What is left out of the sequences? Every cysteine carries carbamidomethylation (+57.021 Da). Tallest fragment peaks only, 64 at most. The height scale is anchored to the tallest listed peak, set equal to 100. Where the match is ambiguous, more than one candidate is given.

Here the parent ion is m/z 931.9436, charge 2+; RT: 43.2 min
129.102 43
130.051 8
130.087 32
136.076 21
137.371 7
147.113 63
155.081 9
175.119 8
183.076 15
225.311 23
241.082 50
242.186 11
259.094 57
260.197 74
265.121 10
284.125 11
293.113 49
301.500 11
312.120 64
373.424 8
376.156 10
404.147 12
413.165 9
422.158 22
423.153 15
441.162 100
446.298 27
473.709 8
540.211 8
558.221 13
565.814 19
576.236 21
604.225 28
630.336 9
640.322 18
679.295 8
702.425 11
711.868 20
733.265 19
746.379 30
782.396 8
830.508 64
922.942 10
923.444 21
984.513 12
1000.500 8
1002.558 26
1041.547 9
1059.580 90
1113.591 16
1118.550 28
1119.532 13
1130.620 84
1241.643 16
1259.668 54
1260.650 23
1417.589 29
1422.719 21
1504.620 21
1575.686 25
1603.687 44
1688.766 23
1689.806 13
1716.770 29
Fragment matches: 129.102 is y1-H2O, 130.087 is y1-NH3, 136.076 is Imm-Y, 147.113 is y1, 155.081 is a2, 183.076 is b2, 241.082 is internal-EE-H2O, 242.186 is y2-H2O, 259.094 is internal-EE, 260.197 is y2, 265.121 is internal-EY-CO, 284.125 is a3, 293.113 is internal-EY, 312.120 is b3, 404.147 is internal-EEY-H2O, 413.165 is a4, 422.158 is internal-EEY, 423.153 is b4-H2O, 441.162 is b4, 446.298 is y4, 565.814 is y11 2+, 604.225 is b5, 630.336 is y12 2+, 711.868 is y13 2+, 733.265 is b6, 830.508 is y7, 922.942 is precursor-H2O 2+, 1002.558 is y9, 1059.580 is y10, 1113.591 is y11-NH3, 1130.620 is y11, 1241.643 is y12-H2O, 1259.668 is y12, 1417.589 is b13, 1422.719 is y13, 1504.620 is b14, 1575.686 is a15, 1603.687 is b15, 1716.770 is b16
Likeliest peptide: (pyro)-QAEEYEAGGDLRDSVLK, probability 0.99
Theoretical neutral mass: 1861.8694 Da | Precursor mass error: +1.7 ppm | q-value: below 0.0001 | From protein: M48 family metallopeptidase (OGH68_11715, A0ABY6I8A6) | Residues the ladder does not order: Q1-A2, G9-D10, L11-D13

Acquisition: Organism: Streptomyces peucetius subsp. caesius. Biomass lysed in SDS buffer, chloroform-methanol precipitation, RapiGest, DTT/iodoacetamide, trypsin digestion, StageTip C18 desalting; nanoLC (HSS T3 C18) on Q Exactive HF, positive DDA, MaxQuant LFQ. Peptides were generated by digestion with trypsin. MS2 spectra: HCD, acquired on Q Exactive HF.